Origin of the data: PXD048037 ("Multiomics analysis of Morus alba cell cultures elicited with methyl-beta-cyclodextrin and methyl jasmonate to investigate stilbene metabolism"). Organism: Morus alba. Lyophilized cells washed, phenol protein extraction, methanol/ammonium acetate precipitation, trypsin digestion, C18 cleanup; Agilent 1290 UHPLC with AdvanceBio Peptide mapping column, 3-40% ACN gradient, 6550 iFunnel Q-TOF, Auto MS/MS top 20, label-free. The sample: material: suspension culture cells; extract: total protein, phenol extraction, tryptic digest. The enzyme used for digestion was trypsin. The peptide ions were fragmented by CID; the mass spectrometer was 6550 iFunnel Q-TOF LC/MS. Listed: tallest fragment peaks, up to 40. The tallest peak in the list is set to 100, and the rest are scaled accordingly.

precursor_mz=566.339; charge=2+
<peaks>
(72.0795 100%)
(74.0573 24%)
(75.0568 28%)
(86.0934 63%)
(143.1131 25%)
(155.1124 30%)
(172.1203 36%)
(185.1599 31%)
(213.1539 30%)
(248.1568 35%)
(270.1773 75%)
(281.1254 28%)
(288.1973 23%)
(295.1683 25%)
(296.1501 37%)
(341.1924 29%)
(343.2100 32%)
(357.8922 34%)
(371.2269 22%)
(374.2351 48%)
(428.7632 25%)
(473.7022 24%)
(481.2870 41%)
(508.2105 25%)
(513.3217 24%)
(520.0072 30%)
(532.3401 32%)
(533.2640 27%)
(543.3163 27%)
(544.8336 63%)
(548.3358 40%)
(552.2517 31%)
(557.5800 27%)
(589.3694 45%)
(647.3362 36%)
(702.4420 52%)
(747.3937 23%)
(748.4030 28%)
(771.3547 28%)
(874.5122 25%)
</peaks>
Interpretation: LGSTAIGLK[Carbamyl]TK - likely; LGSTAIGLKTK[Carbamyl] - long shot
Same sequence; the site is what is uncertain.
From protein: Proteasome subunit alpha type (L484_024735, W9RD00); Protein positions: 43-53; Measured neutral mass: 1130.663 Da
Peak assignments (top candidate):
| m/z | ion |
|---|---|
| 86.0934 | immonium L/I |
| 702.4420 | y6 |
| 589.3694 | y5 |
| 481.2870 | y9²⁺ |
| 248.1568 | y2 |
| 343.2100 | y6-NH3²⁺ |
| 532.3401 | y4 |
| 543.3163 | b6 |
| 428.7632 | y8-H2O²⁺ |